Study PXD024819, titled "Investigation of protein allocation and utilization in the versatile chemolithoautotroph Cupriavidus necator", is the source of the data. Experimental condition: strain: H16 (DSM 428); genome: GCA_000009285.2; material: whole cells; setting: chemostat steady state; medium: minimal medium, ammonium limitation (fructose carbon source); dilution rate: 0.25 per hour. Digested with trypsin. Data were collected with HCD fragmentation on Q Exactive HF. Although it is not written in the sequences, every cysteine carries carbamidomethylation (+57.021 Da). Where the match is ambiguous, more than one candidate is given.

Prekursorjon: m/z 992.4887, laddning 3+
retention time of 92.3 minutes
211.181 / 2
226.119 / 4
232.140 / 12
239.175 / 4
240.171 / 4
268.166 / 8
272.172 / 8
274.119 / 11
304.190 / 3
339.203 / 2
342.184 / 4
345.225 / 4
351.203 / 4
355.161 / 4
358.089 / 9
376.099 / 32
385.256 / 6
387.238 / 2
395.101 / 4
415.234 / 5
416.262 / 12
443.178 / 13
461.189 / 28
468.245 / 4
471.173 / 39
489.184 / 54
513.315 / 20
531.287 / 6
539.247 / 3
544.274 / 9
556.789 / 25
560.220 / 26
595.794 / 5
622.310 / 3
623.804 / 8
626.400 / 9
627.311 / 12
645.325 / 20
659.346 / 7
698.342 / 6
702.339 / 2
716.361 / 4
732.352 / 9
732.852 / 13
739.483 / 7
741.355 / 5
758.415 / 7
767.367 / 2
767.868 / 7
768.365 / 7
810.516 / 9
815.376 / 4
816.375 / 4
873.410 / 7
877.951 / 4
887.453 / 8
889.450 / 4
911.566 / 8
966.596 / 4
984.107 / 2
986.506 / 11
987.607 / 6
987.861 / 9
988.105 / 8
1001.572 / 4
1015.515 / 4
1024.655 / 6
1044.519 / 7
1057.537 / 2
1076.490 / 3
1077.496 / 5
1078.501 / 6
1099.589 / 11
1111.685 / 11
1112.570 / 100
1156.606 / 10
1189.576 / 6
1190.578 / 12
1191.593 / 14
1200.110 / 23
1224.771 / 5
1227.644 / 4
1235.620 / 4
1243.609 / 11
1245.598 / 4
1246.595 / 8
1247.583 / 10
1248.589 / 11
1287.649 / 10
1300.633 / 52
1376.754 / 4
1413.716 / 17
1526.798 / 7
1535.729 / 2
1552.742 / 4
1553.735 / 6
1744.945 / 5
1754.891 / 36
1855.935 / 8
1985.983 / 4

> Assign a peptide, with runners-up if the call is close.
CMTIAPGIFETPMLLGMPQEVQDALGR
Reliability: very high, 99%

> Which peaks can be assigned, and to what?
y2 (232.140); y3 (345.225); y4 (416.262); y5 (531.287); y6 (659.346); y7 (758.415); y8 (887.453); y9 (1015.515); y10 (1112.570); y10^2 (556.789); y11 (1243.609); y11^2 (622.310); y12 (1300.633); y13 (1413.716); y14 (1526.798); y16 (1754.891); y16^2 (877.951); y17 (1855.935); y22^2 (1200.110); y23^2 (1235.620); y22-17^2 (1191.593); int(APG) (226.119); int(PGI) (268.166); int(IAPG) (339.203); int(PML) (342.184); int(PQE) (355.161); int(PGIF) (415.234); int(PGIFE) (544.274); int(PGIFET) (645.325)

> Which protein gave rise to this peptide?
3-hydroxyacyl-CoA dehydrogenase (H16_A0602, Q0KE21), residues 183 to 209.

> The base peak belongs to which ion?
Peak at m/z 1112.570, assigned y10: the last 10 residues (PQEVQDALGR), charge 1+.